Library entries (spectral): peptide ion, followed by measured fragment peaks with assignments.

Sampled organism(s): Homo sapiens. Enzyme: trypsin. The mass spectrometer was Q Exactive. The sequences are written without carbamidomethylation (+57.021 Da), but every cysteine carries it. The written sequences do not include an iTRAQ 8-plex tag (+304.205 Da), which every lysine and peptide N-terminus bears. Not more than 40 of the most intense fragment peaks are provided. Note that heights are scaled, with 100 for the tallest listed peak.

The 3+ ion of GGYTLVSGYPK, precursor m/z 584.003
136.076: 100 <immonium Y> / 141.093: 8 / 143.100: 16 / 145.100: 17 / 145.110: 7
147.109: 11 / 201.106: 7 / 201.183: 42 / 203.184: 16 / 205.191: 10
219.193: 31 / 221.194: 9 / 274.687: 36 <y2^2> / 284.178: 7 / 305.209: 14 <cleaved tag>
333.180: 13 / 362.230: 10 <b1> / 376.248: 18 / 389.722: 7 / 418.295: 8
419.251: 16 <b2> / 420.239: 7 / 451.315: 48 <y1> / 489.332: 10 / 548.367: 86 <y2>
554.320: 12 <a3> / 582.316: 26 <b3> / 602.414: 10 / 639.336: 10 / 655.369: 7 <a4>
665.352: 47 <b4-18> / 683.363: 56 <b4> / 768.452: 17 <y4> / 778.439: 11 <b5-18> / 796.446: 43 <b5>
855.476: 7 <y5> / 861.609: 10 / 895.516: 11 <b6> / 1021.543: 8 / 1039.562: 8 <b8>
Match probability: 0.99

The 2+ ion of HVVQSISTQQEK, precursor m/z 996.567
110.072: 22 <immonium H> / 139.087: 14 / 141.093: 20 / 141.102: 9 / 143.100: 35
145.100: 31 / 145.111: 15 / 147.109: 31 / 149.116: 10 / 159.104: 10
160.088: 17 / 161.111: 12 / 162.095: 45 / 163.111: 14 / 191.121: 9
201.183: 77 / 203.183: 34 / 205.190: 20 / 219.193: 33 / 221.194: 13
223.200: 8 / 242.096: 9 / 295.184: 11 / 305.209: 30 <cleaved tag> / 404.278: 13
414.272: 36 <a1> / 442.268: 100 <b1> / 451.315: 41 <y1> / 513.341: 20 <a2> / 541.337: 65 <b2>
580.357: 11 <y2> / 640.404: 29 <b3> / 668.902: 23 / 768.464: 16 <b4> / 780.965: 17
837.483: 13 <b5-18> / 855.490: 8 <b5> / 1024.550: 14 <y6> / 1451.789: 10 <y10> / 1687.928: 14
Match probability: 0.99